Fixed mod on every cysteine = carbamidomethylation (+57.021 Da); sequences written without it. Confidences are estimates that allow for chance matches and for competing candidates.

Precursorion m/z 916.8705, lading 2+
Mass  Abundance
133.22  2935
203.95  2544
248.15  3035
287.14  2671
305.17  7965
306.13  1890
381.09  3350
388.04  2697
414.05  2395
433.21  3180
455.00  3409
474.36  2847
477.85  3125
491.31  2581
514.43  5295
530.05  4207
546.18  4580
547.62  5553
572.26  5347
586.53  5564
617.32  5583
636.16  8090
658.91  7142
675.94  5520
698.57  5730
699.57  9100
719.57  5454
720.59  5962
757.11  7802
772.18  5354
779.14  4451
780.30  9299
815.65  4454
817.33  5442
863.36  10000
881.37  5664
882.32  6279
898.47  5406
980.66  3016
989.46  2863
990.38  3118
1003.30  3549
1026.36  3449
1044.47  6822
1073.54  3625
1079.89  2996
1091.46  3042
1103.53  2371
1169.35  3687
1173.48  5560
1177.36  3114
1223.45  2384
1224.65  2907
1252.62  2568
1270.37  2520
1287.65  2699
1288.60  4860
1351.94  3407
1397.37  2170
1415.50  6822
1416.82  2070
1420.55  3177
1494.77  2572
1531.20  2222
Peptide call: CSGLQNEYTGSGPM[Oxidation]CR
Conf.: confident
Could also be: n/a
PTMs: oxidation on M14 | Share of listed intensity explained: 23% | Bond coverage: 9 of 15 | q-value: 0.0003 | Species: Danio rerio
Labelled peaks: 636.16 [y5], 780.30 [y7], 881.37 [y8], 1044.47 [y9], 1173.48 [y10], 1287.65 [y11], 1415.50 [y12], 248.15 [b2], 305.17 [b3], 546.18 [b5], 287.14 [b3-H2O]

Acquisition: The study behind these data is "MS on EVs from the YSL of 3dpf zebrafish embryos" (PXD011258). Origin (species): Danio rerio. Sample conditions: material: extracellular vesicles. The peptides result from digestion with trypsin. Instrument and fragmentation method: LTQ Orbitrap, HCD. Fragment m/z values are accurate only to about 0.5.